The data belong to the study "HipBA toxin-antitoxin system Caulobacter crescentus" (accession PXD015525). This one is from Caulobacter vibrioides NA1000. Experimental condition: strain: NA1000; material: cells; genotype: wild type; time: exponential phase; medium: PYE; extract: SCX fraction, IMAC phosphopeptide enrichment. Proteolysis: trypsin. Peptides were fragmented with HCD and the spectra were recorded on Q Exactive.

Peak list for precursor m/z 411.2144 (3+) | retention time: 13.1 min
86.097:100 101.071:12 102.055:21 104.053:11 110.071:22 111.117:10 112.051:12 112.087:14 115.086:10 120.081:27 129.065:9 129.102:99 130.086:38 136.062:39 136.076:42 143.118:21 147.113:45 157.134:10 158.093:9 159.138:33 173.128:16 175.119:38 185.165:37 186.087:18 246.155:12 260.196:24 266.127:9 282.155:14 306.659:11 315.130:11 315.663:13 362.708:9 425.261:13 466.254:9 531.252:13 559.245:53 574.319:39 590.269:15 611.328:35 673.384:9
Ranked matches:
1) SDRAEVGQELK - 90%
Modified residues: none
Calculated monoisotopic mass: 1230.6204 Da
Mass error: +0.8 ppm
Intensity explained: 49%
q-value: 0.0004
Organism: Caulobacter vibrioides
Precursor neutral mass: 1230.621 Da
Assignments: 86.097 = Imm-L/I, 101.071 = Imm-Q, 102.055 = Imm-E, 112.087 = Imm-R-NH3, 129.102 = y_1-H2O, 130.086 = y_1-NH3, 147.113 = y_1, 260.196 = y_2, 315.130 = GQE internal, 531.252 = a_5, 559.245 = b_5, 574.319 = y_5, 673.384 = y_6